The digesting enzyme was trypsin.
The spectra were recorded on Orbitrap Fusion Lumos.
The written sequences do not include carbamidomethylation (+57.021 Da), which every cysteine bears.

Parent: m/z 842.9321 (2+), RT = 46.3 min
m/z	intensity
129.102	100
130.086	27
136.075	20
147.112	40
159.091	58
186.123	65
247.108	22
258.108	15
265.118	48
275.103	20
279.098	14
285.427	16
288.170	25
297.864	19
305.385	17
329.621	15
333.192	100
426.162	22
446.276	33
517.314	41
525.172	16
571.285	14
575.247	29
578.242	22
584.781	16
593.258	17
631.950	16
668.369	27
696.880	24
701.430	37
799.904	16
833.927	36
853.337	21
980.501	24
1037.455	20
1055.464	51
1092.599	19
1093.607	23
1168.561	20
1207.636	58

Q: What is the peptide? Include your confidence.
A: EYGKDYDLAIALWK
Reliability: 99%

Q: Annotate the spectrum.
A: 129.102 y1-H2O, 130.086 y1-NH3, 136.075 imm(Y), 147.112 y1, 159.091 imm(W), 186.123 int GK, 265.118 a2, 275.103 b2-H2O, 279.098 int DY, 333.192 y2, 446.276 y3, 517.314 y4, 575.247 b5-H2O, 584.781 b10++, 593.258 b5, 668.369 y11++, 696.880 y12++, 701.430 y6, 833.927 prec-H2O++, 853.337 b7-H2O, 1037.455 b9-H2O, 1055.464 b9, 1092.599 y9, 1093.607 y9 isotope, 1168.561 b10, 1207.636 y10